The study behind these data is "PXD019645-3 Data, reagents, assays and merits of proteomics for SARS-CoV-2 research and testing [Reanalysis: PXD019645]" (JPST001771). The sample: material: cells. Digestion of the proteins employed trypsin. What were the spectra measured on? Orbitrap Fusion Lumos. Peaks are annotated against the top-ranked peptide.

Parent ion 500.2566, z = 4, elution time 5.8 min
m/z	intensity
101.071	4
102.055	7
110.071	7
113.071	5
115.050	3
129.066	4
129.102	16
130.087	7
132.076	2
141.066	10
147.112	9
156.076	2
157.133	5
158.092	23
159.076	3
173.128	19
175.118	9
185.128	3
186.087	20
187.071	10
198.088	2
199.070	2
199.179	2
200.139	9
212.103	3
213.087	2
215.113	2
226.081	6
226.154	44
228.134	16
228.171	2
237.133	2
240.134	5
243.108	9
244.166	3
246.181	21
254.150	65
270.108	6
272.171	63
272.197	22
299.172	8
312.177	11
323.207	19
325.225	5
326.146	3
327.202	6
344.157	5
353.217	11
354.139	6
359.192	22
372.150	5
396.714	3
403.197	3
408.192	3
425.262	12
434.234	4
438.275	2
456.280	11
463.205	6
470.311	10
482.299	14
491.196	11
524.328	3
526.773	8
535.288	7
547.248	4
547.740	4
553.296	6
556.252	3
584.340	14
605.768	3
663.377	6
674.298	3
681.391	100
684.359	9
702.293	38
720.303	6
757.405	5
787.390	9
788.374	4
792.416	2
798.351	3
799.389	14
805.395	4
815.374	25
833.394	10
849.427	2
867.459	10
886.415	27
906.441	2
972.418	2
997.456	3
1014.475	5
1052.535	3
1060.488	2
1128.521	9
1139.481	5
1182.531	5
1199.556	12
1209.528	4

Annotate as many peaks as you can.
y6	681.391
b6-H2O	702.293
b7-H2O	815.374
y3	359.192
internal GGA	186.087
internal PPK	323.207
y1-H2O	129.102
internal LGG	228.134
y5	584.340
b4-H2O	491.196
y8	867.459
b7	833.394
y1	147.112
internal GGAG	243.108
y11++	526.773
internal LGGA	299.172
immonium H	110.071
a1	102.055
y1-NH3	130.087
internal PPKPD	535.288
b2-H2O	226.081
y6-H2O	663.377
b6	720.303
b3-H2O	354.139
a3	344.157
b3	372.150
a7	805.395
y8++	434.234
immonium Q	101.071
y11	1052.535
b7-H2O++	408.192
y7-H2O++	396.714
y7-H2O	792.416

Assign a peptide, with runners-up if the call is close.
#1 ENQHPNLLGGAGEPPKPDK | very strong

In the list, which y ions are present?
y1, y3, y5, y6, y8 and y11.